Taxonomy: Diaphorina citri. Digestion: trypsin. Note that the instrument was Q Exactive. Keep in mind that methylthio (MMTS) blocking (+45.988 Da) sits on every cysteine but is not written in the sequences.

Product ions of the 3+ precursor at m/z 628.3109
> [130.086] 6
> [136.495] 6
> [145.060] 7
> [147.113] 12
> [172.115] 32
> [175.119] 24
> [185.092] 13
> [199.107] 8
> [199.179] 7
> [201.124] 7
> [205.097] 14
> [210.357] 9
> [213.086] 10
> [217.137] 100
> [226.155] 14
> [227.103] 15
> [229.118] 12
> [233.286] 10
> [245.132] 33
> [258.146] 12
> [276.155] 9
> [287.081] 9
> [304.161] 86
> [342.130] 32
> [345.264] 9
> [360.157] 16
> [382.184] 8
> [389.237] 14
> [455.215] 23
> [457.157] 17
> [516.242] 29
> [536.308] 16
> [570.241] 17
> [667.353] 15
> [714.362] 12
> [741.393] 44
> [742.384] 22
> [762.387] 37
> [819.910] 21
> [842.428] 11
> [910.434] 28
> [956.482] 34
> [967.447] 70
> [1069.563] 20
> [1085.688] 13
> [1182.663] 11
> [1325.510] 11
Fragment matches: 175.119 y1; 304.161 y2; 516.242 y4; 741.393 y6; 842.428 y7; 956.482 y8; 1069.563 y9; 1182.663 y10; 762.387 y13^2; 819.910 y14^2; 245.132 b2; 360.157 b3; 217.137 a2; 185.092 internal-DP-CO; 199.107 internal-TP; 201.124 internal-LD-CO; 213.086 internal-DP; 226.155 internal-PK; 227.103 internal-PE; 229.118 internal-LD; 342.130 internal-DPE; 455.215 internal-LDPE; 457.157 internal-DPED
Best hit: MLDPEDLINTPKPDER
Assignment confidence: 0.99
Next best: none
Modified residues: none | Molecular formula: C80H131N21O29S | Precursor mass error: -1.8 ppm | Backbone bonds with an ion: 10 of 15 | Protein: Alpha-actinin, sarcomeric-like (LOC103506762, A0A1S3CWW5) | Residues: 223-238 | Protein's organism: Diaphorina citri | Measured neutral mass: 1881.911 Da | Order not shown by the fragments: M1-L2, P4-D6, P11-K12, P13-D14